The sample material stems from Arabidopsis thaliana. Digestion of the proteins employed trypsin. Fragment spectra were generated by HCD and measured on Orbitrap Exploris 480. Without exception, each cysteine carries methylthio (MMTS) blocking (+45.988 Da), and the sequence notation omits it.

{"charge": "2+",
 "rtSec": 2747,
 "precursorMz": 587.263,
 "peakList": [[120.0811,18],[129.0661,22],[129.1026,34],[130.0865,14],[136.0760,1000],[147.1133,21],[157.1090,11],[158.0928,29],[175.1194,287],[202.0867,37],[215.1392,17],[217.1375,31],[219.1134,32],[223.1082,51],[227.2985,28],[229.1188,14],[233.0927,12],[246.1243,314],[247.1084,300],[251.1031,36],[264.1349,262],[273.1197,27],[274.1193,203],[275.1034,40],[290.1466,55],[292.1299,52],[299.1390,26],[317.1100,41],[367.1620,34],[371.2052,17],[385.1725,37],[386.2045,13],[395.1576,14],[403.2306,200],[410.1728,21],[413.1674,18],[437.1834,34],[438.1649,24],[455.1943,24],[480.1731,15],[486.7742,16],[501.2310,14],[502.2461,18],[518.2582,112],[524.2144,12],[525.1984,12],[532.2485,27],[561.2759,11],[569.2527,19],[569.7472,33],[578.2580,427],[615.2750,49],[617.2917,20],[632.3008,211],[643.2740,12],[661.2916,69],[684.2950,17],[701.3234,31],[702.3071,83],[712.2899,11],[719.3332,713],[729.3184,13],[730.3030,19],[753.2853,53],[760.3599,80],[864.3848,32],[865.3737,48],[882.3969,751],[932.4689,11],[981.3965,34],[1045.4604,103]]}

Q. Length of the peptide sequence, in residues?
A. 9 residues.

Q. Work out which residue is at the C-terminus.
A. R (arginine).

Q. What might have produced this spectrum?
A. QYYSNDLDR
Probability correct: 0.99

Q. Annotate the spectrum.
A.
136.0760 Imm-Y
157.1090 y1-H2O+
158.0928 y1-NH3+
175.1194 y1+
223.1082 int(YS-CO)
229.1188 int(DL)
233.0927 int(YS-H2O)
251.1031 int(YS)
264.1349 a2+
273.1197 y2-NH3+
274.1193 b2-H2O+
275.1034 b2-NH3+
290.1466 y2+
292.1299 b2+
317.1100 int(SND)
386.2045 y3-NH3+
403.2306 y3+
437.1834 b3-H2O+
438.1649 b3-NH3+
455.1943 b3+
480.1731 int(YSND)
501.2310 y4-NH3+
518.2582 y4+
524.2144 b4-H2O+
525.1984 b4-NH3+
578.2580 prec-H2O++
615.2750 y5-NH3+
632.3008 y5+
701.3234 y6-H2O+
702.3071 y6-NH3+
719.3332 y6+
753.2853 b6-H2O+
864.3848 y7-H2O+
865.3737 y7-NH3+
882.3969 y7+
981.3965 b8-H2O+
1045.4604 y8+

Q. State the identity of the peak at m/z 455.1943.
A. The identity of the m/z 455.1943 peak is b3+: the first 3 residues (QYY), charge 1+.

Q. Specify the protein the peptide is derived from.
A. 2-oxoglutarate dehydrogenase, mitochondrial (At3g55410, F4IWV2), residues 380 to 388 (other genes whose proteins hold it: 2).

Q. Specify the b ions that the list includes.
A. b2 and b3.